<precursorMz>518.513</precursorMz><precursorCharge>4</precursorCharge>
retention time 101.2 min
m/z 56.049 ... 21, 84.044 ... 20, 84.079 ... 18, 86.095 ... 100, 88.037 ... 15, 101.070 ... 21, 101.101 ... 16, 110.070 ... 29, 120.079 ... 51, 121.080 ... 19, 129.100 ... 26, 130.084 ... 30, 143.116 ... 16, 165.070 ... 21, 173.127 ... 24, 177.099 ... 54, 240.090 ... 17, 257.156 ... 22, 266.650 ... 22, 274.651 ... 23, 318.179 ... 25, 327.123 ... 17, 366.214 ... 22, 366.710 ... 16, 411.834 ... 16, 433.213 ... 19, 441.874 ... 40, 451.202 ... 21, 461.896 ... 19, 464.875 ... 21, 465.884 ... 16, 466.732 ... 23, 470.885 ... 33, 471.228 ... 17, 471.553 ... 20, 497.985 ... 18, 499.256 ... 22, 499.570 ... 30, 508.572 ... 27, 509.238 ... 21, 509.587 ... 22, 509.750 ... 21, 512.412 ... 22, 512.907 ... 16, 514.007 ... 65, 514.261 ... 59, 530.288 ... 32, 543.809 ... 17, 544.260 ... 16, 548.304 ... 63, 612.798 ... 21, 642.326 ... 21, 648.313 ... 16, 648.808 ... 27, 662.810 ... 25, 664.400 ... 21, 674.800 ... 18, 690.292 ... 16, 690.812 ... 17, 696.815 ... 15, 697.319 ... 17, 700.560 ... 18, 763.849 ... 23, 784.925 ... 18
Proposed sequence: no reliable match

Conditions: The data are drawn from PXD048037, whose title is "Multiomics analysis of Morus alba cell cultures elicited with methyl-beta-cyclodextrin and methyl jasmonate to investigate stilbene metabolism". The biological source of the sample is Morus alba. Sample conditions: material: suspension culture cells; extract: total protein, phenol extraction, tryptic digest. The protease used was trypsin. Data were collected with CID fragmentation on 6550 iFunnel Q-TOF LC/MS.